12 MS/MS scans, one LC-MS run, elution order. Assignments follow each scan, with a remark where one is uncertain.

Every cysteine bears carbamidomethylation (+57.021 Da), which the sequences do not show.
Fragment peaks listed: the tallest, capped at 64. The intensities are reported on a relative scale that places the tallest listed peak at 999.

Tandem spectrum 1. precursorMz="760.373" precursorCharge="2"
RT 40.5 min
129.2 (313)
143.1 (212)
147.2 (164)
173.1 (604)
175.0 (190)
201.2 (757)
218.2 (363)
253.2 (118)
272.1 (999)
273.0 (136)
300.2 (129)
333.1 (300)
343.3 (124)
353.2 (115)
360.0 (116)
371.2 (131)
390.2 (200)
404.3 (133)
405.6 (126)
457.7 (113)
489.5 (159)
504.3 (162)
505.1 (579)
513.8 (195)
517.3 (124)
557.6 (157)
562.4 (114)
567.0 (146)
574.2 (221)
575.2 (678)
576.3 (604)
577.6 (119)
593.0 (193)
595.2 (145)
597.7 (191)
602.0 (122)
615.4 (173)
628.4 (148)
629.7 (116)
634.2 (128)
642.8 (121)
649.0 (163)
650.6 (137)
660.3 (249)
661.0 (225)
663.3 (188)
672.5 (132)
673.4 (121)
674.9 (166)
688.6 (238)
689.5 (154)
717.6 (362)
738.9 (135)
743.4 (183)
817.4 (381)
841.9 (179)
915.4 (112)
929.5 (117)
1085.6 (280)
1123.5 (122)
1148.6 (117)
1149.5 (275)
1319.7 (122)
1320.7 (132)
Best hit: TVAVGM[Oxidation]QQIAN[Deamidated]GDAK - 95%
Mods: oxidation on M6 and deamidation on N11
Explained intensity: 49%
Bond coverage: 11 of 14
Labelled peaks: 129.2 is y1-H2O, 147.2 is y1, 173.1 is a2, 201.2 is b2, 218.2 is y2, 272.1 is b3, 333.1 is y3, 343.3 is a4, 353.2 is b4-H2O, 371.2 is b4, 390.2 is y4, 505.1 is y5, 575.2 is b6, 576.3 is y6, 660.3 is y13 2+, 817.4 is y8, 1149.5 is y11, 1319.7 is y13

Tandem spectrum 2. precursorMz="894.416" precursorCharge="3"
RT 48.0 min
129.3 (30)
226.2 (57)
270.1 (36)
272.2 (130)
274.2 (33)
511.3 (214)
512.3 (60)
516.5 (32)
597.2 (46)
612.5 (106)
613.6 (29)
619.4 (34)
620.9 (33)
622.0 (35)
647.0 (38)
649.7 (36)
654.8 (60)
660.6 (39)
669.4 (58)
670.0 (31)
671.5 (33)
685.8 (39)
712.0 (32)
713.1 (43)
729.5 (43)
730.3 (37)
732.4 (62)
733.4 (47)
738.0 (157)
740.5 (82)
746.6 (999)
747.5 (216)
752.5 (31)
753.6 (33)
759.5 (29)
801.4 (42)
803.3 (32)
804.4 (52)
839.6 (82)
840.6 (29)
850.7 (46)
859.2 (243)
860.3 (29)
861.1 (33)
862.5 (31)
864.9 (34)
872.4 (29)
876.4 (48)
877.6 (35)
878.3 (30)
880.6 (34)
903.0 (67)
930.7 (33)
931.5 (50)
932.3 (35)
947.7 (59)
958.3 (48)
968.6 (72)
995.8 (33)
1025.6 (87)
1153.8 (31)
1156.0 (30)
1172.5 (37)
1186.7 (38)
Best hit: SEDPDGM[Oxidation]AGSPQPGPSQGEVQTPAAPR as its M+2 isotope - 65%; or SEDPDGM[Oxidation]AGSPQ[Deamidated]PGPSQGEVQTPAAPR as its M+1 isotope - 20%
Labelled peaks for the leading candidate: 272.2 is y2, 511.3 is y5, 512.3 is y5 M+1, 612.5 is y6, 613.6 is y6 M+1, 669.4 is y13 2+, 740.5 is y7, 746.6 is y15 2+, 801.4 is b8-H2O, 839.6 is y8, 840.6 is y8 M+1, 859.2 is y17 2+, 876.4 is b9, 968.6 is y9, 1025.6 is y10

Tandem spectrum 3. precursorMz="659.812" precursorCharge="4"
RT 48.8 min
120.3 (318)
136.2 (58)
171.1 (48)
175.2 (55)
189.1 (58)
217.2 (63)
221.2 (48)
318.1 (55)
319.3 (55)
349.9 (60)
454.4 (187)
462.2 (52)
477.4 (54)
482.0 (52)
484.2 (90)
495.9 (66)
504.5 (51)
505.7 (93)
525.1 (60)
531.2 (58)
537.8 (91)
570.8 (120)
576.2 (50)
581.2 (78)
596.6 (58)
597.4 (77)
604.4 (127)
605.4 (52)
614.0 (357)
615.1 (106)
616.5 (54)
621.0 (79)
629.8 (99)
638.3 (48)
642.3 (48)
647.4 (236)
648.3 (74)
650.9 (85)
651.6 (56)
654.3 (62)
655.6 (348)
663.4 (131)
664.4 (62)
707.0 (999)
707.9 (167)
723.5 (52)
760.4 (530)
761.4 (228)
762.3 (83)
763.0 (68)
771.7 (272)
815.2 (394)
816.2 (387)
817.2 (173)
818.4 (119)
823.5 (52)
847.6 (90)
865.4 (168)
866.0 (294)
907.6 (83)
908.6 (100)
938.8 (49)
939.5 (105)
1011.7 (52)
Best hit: [Formyl]-PRSDYLFTSESVSEGHPDKVSDR - 75%
Labelled peaks: 120.3 is imm F, 136.2 is imm Y, 175.2 is y1, 454.4 is b7 2+, 477.4 is y8 2+, 484.2 is b4, 505.7 is y9 2+, 604.4 is y5, 605.4 is y5 M+1, 614.0 is y11 2+, 647.4 is b5, 648.3 is b5 M+1, 655.6 is parent-H2O 4+, 663.4 is y12 2+, 707.0 is y13 2+, 760.4 is b6, 761.4 is b6 M+1, 771.7 is y14 2+, 815.2 is y15 2+, 865.4 is y16 2+, 907.6 is b7

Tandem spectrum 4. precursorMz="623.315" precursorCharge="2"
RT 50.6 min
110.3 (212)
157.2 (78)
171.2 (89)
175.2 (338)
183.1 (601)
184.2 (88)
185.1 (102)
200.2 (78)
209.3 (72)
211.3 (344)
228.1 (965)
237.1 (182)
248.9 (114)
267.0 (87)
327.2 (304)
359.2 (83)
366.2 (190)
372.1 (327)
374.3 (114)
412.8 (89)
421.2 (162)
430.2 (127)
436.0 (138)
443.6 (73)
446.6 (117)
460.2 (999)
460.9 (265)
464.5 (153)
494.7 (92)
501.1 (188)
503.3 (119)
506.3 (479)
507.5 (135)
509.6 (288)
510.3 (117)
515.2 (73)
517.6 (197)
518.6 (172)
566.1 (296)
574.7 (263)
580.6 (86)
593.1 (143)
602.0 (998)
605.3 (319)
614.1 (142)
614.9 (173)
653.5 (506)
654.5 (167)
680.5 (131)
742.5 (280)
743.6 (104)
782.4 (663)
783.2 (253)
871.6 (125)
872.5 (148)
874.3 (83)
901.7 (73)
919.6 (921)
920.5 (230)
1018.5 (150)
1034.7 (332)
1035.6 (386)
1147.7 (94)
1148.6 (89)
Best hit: [Carbamyl]-ALVHESIYDR - 85%
Mods: carbamylation on the N-terminus
Explained intensity: 40%
Bond coverage: 6 of 9
Labelled peaks: 110.3 is imm H, 157.2 is y1-H2O, 175.2 is y1, 200.2 is a2, 228.1 is b2, 327.2 is b3, 460.2 is y7 2+, 464.5 is b4, 566.1 is y4 or y9 2+, 653.5 is y5, 654.5 is y5 M+1, 680.5 is b6, 782.4 is y6, 901.7 is y7-H2O, 919.6 is y7, 920.5 is y7 M+1, 1018.5 is y8

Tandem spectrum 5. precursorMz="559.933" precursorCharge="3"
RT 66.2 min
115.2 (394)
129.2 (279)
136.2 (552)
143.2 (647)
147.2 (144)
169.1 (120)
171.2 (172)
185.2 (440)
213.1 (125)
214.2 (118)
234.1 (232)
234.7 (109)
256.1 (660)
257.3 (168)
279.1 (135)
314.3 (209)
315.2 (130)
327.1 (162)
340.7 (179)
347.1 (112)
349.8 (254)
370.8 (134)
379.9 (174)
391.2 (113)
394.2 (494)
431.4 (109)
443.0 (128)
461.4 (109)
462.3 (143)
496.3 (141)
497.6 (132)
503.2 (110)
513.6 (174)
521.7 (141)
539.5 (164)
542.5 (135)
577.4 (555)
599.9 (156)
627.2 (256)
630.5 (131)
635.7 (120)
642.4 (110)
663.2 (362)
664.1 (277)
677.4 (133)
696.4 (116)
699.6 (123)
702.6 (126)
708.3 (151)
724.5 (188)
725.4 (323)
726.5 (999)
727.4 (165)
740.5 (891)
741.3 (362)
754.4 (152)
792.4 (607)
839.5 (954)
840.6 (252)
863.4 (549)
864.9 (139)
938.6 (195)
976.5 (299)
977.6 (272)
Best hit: DN[Deamidated]GMHAVIVYDDLSK - 95%
Mods: deamidation on N2
Explained intensity: 40%
Bond coverage: 9 of 14
Labelled peaks: 129.2 is y1-H2O, 136.2 is imm Y, 147.2 is y1, 213.1 is b2-H2O, 234.1 is y2, 314.3 is b6 2+, 370.8 is y6 2+, 462.3 is y4, 542.5 is b10-H2O 2+, 577.4 is y5, 627.2 is b6, 630.5 is y11 2+, 724.5 is y13 2+, 726.5 is b7, 727.4 is b7 M+1, 740.5 is y6, 741.3 is y6 M+1, 839.5 is y7 or b8, 938.6 is b9

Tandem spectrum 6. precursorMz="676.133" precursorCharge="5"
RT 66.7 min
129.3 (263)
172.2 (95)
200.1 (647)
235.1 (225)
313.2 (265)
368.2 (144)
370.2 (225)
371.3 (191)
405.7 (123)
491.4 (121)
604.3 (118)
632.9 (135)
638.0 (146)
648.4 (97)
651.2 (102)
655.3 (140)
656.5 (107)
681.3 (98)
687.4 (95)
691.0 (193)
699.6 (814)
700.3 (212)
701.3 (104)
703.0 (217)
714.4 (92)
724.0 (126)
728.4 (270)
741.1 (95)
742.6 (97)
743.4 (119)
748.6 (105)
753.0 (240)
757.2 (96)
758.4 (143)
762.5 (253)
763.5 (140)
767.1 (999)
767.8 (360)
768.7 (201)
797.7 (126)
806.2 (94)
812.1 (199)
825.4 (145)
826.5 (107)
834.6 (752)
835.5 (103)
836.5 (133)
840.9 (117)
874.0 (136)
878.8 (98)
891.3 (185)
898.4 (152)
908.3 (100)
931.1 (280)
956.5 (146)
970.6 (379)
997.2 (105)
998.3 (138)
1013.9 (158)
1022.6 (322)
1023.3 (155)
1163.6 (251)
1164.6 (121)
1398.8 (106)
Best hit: [Carbamyl]-GVLGVTDRPNVSIDFNHDPHSSTFHLDQTK - 85%
Mods: carbamylation on the N-terminus
Explained intensity: 33%
Bond coverage: 12 of 29
Labelled peaks: 172.2 is a2, 200.1 is b2, 313.2 is b3, 370.2 is b4, 491.4 is y4, 604.3 is y5, 699.6 is y12 2+, 767.8 is b21 3+, 825.4 is y14 2+, 898.4 is y23 3+, 970.6 is y25 3+, 1013.9 is y17 2+, 1022.6 is y27 3+, 1163.6 is y10, 1164.6 is y10 M+1

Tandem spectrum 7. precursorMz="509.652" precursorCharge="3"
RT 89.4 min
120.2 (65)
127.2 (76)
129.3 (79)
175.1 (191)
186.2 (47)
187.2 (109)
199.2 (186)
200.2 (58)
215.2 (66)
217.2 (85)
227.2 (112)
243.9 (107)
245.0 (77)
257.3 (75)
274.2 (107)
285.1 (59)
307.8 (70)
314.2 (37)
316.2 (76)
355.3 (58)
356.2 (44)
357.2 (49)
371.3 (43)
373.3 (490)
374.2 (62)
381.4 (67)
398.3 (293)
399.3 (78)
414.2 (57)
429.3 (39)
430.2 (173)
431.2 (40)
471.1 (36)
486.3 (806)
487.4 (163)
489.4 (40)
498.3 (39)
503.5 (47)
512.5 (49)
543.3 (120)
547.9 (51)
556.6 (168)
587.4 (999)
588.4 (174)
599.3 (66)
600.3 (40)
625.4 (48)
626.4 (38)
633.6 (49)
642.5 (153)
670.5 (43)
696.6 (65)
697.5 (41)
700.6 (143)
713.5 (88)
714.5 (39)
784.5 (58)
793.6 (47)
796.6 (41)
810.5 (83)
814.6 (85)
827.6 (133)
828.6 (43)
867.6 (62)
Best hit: not identified

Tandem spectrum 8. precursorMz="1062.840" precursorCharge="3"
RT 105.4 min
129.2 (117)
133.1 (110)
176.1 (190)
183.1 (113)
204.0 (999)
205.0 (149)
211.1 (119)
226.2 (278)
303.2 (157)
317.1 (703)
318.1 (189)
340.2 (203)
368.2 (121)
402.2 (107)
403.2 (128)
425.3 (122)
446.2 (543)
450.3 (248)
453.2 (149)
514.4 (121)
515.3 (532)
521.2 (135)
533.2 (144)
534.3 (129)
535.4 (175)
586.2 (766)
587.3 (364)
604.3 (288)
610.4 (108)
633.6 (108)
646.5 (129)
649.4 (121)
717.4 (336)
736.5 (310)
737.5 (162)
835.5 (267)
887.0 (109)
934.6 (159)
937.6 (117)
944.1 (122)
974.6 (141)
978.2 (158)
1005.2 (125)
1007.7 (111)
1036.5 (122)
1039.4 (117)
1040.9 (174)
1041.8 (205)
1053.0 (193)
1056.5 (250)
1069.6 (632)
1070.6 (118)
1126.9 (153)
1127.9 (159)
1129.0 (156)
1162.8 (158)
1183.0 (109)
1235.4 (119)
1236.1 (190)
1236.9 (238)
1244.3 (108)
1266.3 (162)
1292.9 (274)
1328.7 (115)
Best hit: [Carbamyl]-CLESAIANAENNHDLDVDDLVVSQAFVGK - 90%
Mods: carbamylation on the N-terminus
Explained intensity: 49%
Bond coverage: 13 of 28
Labelled peaks: 129.2 is y1-H2O, 176.1 is a1, 204.0 is b1 or y2, 303.2 is y3, 317.1 is b2, 446.2 is b3, 450.3 is y4, 515.3 is b4-H2O, 521.2 is y5, 533.2 is b4, 586.2 is b5-H2O, 587.3 is b5-H2O M+1, 604.3 is b5, 649.4 is y6, 717.4 is b6, 736.5 is y7, 737.5 is y7 M+1, 835.5 is y8, 934.6 is y9, 1162.8 is y11

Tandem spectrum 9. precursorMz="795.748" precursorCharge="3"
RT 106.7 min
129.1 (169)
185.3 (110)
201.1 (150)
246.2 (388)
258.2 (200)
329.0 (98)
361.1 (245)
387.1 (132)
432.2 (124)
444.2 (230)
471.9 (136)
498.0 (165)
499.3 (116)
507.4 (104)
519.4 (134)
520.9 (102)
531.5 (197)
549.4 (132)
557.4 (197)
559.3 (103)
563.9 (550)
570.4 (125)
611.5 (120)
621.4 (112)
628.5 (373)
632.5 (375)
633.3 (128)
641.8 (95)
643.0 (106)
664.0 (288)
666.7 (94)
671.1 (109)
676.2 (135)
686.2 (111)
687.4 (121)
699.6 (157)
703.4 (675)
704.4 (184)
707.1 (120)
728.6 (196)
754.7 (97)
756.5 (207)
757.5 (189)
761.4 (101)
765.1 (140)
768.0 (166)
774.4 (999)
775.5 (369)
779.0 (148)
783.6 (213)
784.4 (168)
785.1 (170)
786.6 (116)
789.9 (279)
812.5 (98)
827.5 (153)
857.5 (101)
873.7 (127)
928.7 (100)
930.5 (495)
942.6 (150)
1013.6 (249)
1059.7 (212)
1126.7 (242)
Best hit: not identified

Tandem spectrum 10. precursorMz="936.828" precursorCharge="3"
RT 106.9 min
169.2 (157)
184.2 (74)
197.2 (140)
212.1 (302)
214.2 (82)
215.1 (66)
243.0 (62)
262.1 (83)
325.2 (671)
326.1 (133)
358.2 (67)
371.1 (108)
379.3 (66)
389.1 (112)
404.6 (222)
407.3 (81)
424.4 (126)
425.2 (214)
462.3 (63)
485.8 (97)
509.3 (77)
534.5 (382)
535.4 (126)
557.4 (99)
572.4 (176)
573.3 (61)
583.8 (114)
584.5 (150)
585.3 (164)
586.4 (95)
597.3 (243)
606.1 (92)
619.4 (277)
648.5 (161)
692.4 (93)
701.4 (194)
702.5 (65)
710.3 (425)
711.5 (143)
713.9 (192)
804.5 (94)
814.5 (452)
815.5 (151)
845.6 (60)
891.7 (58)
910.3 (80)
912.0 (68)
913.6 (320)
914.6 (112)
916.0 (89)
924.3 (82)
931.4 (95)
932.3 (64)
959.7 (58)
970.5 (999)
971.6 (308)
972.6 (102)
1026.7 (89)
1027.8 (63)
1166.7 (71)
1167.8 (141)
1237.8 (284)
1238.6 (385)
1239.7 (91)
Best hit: IPGLTEVPYPVQM[Oxidation]EPNLVIEFYSR as its M+1 isotope - 75%; or IPGLTEVPYPVQM[Oxidation]EPN[Deamidated]LVIEFYSR - 10%
Labelled peaks for the leading candidate: 262.1 is y2, 407.3 is y3-H2O, 425.2 is y3, 534.5 is b10 2+, 572.4 is y4, 573.3 is y4 M+1, 619.4 is y10 2+, 692.4 is b7-H2O, 701.4 is y5, 702.5 is y5 M+1, 710.3 is b7, 711.5 is b7 M+1, 814.5 is y6, 815.5 is y6 M+1, 891.7 is b16 2+, 913.6 is y7, 914.6 is y7 M+1, 970.5 is b9, 971.6 is b9 M+1, 1026.7 is y8, 1027.8 is y8 M+1, 1166.7 is b11, 1237.8 is y10

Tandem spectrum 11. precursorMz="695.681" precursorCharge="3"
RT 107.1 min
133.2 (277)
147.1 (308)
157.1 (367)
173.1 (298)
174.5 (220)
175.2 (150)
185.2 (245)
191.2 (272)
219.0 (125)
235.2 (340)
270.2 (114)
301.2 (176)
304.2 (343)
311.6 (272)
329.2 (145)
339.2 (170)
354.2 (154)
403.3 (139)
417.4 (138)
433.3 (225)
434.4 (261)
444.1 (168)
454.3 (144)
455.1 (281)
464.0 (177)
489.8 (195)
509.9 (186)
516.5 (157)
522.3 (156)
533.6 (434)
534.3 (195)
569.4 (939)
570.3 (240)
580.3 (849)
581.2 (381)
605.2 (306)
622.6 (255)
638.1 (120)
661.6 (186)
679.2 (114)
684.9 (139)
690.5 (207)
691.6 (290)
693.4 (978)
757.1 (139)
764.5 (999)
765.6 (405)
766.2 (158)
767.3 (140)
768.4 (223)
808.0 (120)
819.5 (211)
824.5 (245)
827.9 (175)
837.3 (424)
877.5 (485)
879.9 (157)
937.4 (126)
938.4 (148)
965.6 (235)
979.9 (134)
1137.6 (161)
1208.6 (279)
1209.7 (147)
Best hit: [Carbamyl]-EAGLTHDGLEAALALFEER - 85%
Mods: carbamylation on the N-terminus
Explained intensity: 50%
Bond coverage: 13 of 18
Labelled peaks: 157.1 is y1-H2O, 173.1 is b1, 175.2 is y1, 301.2 is b3, 304.2 is y2, 433.3 is y3, 533.6 is b10 2+, 569.4 is b11 2+, 580.3 is y4, 581.2 is y4 M+1, 605.2 is b12 2+, 661.6 is b13 2+, 693.4 is y5, 764.5 is y6, 765.6 is y6 M+1, 824.5 is b8, 877.5 is y7, 937.4 is b9, 1137.6 is b11, 1208.6 is b12, 1209.7 is b12 M+1

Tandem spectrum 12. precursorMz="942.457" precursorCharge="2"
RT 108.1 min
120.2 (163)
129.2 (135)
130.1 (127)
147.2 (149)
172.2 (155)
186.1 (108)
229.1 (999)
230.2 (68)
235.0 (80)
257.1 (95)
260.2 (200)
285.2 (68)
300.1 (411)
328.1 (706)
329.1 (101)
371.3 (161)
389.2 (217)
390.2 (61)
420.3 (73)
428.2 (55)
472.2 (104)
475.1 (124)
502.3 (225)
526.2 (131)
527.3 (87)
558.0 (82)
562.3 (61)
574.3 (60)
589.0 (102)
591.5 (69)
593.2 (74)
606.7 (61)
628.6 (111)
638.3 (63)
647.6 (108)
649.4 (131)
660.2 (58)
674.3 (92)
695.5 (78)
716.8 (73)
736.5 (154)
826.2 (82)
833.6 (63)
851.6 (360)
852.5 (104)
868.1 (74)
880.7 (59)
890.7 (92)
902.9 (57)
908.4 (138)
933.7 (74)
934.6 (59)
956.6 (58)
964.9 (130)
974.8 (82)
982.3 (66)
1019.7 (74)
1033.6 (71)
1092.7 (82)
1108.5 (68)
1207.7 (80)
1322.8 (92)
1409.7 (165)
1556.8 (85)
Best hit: [Carbamyl]-AGGVFSDDQIDSFIELK - 90%
Mods: carbamylation on the N-terminus
Explained intensity: 61%
Bond coverage: 14 of 16
Labelled peaks: 120.2 is imm F, 129.2 is y1-H2O, 147.2 is y1, 172.2 is b2, 229.1 is b3, 260.2 is y2, 300.1 is a4, 328.1 is b4, 371.3 is y3-H2O, 389.2 is y3, 390.2 is y3 M+1, 475.1 is b5, 502.3 is y4, 562.3 is b6, 649.4 is y5, 736.5 is y6, 833.6 is y7-H2O, 851.6 is y7, 852.5 is y7 M+1, 1033.6 is b10, 1092.7 is y9, 1207.7 is y10, 1322.8 is y11, 1409.7 is y12, 1556.8 is y13

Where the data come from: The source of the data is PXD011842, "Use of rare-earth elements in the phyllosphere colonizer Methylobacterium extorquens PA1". The sample analysed here came from Methylorubrum extorquens PA1. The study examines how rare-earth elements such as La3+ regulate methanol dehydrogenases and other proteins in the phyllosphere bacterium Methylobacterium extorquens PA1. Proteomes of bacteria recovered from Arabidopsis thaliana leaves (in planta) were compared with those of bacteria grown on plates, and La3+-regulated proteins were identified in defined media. Conditions of this sample: strain: PA1; material: bacterial cells. Proteins were subjected to digestion with trypsin. Spectra were acquired by HCD fragmentation; the instrument was Orbitrap Fusion. Expect fragment mass errors of up to 0.5 m/z.